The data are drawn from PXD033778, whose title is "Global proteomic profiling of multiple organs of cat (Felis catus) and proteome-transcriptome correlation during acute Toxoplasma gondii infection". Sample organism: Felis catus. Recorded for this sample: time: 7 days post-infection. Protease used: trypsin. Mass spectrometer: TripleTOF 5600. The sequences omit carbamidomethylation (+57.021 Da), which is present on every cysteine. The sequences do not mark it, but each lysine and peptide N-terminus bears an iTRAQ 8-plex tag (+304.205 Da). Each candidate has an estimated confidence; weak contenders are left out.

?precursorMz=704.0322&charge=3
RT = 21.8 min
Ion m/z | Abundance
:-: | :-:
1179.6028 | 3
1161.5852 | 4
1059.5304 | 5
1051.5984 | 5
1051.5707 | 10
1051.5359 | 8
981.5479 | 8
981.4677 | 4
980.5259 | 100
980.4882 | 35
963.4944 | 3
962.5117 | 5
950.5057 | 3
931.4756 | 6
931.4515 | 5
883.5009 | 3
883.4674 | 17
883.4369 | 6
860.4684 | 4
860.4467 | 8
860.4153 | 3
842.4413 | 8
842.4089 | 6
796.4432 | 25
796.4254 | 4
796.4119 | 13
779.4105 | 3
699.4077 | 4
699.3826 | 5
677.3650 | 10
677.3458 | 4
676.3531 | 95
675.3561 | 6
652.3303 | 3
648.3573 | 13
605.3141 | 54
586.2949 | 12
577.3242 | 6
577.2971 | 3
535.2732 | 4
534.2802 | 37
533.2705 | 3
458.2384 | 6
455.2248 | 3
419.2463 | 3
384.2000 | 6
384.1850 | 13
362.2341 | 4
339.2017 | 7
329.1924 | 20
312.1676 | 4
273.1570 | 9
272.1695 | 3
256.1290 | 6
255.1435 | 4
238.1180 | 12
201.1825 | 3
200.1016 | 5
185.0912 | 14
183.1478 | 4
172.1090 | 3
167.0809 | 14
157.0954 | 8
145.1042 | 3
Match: GGDAAPSAQAPSPLQEGPR, probability 99%
Formula: C82[13C]7H144N27[15N]O31; Explained intensity: 73%; Backbone bonds with an ion: 15 of 18; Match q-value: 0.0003; Protein: Xin actin binding repeat containing 1 (XIRP1, A0ABI7WV60); Order taken from the database: G2-D3, P6-S7, P18-R19
Peak assignments:
- y9, 980.5259
- b5, 676.3531
- b4, 605.3141
- b3, 534.2802
- y3, 329.1924
- y8, 883.4674
- int(PS-H2O), 167.0809
- int(PS), 185.0912
- a5, 648.3573
- int(PSAQ), 384.1850
- y5, 586.2949
- int(APS-H2O), 238.1180
- b7, 860.4467
- y10, 1051.5359
- int(PS-CO), 157.0954
- b7-H2O, 842.4413
- int(PLQ), 339.2017
- a4, 577.3242
- b8, 931.4756
- int(APS), 256.1290
- y4, 458.2384
- b9, 1059.5304
- int(AQ), 200.1016
- y6, 699.3826
- y9-H2O, 962.5117
- y7, 796.4254
- y11-H2O, 1161.5852
- b1, 362.2341
- y3-NH3, 312.1676
- y2-NH3, 255.1435
- y9-NH3, 963.4944
- y7-NH3, 779.4105
- int(PSAQA), 455.2248
- int(PSPLQE), 652.3303
- y11, 1179.6028
- y2, 272.1695
- int(AQ-CO), 172.1090